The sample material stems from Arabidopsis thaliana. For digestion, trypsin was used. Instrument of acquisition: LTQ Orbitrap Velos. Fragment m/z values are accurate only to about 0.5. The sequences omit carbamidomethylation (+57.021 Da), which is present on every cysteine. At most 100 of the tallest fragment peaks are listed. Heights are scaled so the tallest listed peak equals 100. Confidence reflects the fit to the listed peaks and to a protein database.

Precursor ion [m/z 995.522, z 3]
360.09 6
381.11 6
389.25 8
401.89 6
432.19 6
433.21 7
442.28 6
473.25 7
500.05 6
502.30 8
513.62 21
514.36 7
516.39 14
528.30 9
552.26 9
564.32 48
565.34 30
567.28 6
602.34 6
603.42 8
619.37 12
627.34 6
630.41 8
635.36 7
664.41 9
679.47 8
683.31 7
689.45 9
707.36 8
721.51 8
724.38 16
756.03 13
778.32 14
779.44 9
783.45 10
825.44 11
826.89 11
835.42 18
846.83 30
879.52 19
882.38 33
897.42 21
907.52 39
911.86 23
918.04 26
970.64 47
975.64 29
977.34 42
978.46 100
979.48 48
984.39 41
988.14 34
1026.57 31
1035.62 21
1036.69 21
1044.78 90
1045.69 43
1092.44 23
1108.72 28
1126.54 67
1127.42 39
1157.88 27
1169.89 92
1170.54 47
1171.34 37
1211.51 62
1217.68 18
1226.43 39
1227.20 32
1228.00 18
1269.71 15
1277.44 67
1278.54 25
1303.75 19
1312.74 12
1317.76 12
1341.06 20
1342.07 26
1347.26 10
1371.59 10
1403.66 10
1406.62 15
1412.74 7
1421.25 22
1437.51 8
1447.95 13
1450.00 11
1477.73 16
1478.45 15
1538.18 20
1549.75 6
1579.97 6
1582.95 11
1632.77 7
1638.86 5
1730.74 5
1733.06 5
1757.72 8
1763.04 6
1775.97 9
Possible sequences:
  [Formyl]-KFETLSYLPDLSDVELAKEVDYLLR: 0.50
  K[Formyl]FETLSYLPDLSDVELAKEVDYLLR: 0.25
  KFET[Formyl]LSYLPDLSDVELAKEVDYLLR: 0.05
Too few site-determining ions to place the modification firmly.
Precursor neutral mass: 2983.544 Da
Peak identities, assuming the first:
| m/z | ion |
|---|---|
| 433.21 | b3 |
| 564.32 | y4 |
| 619.37 | a5 |
| 630.41 | b5-NH3 |
| 679.47 | y5 |
| 724.38 | y12++ |
| 778.32 | y6 |
| 779.44 | y6 iso1 |
| 825.44 | y14++ |
| 879.52 | b7-H2O |
| 882.38 | y15++ |
| 897.42 | b7 |
| 907.52 | y7 |
| 975.64 | b17++ |
| 988.14 | y17++ |
| 1035.62 | y8 |
| 1044.78 | y18++ |
| 1126.54 | y19++ |
| 1169.89 | y20++ |
| 1211.51 | b21++ |
| 1226.43 | y21++ |
| 1317.76 | b11-H2O |
| 1447.95 | y12 |
| 1632.77 | y14-NH3 |
| 1763.04 | y15 |